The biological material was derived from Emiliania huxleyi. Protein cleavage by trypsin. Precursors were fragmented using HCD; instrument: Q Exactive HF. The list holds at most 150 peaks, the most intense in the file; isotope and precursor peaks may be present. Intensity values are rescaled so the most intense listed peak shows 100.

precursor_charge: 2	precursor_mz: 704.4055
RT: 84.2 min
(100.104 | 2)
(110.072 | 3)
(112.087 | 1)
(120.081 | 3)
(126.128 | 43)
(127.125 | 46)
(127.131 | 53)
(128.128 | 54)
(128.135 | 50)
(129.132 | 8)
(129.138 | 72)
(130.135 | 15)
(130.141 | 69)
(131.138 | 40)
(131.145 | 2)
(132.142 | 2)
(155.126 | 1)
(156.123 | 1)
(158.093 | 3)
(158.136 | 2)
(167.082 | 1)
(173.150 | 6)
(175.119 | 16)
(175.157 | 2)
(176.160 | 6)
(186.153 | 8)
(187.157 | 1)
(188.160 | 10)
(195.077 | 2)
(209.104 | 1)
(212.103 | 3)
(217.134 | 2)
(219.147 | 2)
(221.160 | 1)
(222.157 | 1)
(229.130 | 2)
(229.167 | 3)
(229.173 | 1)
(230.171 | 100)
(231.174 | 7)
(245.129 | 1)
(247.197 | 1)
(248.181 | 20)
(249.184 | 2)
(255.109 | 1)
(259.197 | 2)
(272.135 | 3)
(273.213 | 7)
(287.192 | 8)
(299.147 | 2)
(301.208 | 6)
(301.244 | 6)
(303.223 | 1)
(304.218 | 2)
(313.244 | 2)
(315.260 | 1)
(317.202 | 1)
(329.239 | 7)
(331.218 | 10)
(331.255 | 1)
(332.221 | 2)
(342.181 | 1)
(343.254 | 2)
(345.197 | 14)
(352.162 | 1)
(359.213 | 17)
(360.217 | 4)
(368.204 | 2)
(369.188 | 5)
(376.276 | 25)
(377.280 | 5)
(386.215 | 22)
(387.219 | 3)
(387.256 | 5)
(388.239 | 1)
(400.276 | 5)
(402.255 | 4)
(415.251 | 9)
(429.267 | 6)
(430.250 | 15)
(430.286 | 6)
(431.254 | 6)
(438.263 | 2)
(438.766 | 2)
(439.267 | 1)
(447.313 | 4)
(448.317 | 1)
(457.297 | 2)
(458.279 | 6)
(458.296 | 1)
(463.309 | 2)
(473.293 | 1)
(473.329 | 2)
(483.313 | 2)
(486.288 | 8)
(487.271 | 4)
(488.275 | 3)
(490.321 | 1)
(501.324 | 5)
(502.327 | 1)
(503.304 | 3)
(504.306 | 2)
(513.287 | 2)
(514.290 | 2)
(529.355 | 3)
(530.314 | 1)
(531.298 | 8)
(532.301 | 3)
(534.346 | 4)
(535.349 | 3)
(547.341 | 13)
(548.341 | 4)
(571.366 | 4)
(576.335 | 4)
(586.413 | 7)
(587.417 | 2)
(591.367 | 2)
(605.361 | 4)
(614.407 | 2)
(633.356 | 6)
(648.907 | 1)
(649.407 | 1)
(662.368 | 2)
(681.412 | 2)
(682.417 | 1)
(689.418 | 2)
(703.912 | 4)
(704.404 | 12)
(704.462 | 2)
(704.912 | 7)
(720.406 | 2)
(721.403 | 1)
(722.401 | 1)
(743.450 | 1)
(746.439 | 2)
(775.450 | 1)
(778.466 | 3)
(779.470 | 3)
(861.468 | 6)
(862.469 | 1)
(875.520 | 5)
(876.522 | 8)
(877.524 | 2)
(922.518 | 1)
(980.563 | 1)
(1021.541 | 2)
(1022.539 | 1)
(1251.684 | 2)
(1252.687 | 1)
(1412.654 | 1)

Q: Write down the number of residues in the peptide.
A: Its length is 9 residues.

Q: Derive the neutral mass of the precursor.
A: Subtract 1.00728 from the m/z and multiply the result by 2: 1406.796 Da.

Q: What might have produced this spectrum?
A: (tmt)-GQAFLDGNK(tmt)
Chance of being right: 99%

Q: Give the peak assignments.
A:
376.276 y1+
490.321 y2+
547.341 y3+
662.368 y4+
775.450 y5+
922.518 y6+
287.192 b1+
415.251 b2+
486.288 b3+
633.356 b4+
746.439 b5+
861.468 b6+
473.293 y2-NH3+
530.314 y3-NH3+
259.197 a1+
387.256 a2+
605.361 a4+
704.404 p++
120.081 imm(F)
230.171 cleaved tag
126.128 reporter ion
127.125 reporter ion
127.131 reporter ion
128.128 reporter ion
128.135 reporter ion
129.132 reporter ion
129.138 reporter ion
130.135 reporter ion
130.141 reporter ion
131.138 reporter ion
131.145 reporter ion
132.142 reporter ion isotope
231.174 cleaved tag isotope
377.280 y1+ isotope
548.341 y3+ isotope
704.912 p++ isotope
862.469 b6+ isotope
Likely interfering peptide: (tmt)-VATIEYDPNR/2 at m/z 703.88, with y1+ 175.119, y3+ 386.215, b2+ 400.276, b3+ 501.324, b4+ 614.407, b5+ 743.450, b7+ 1021.541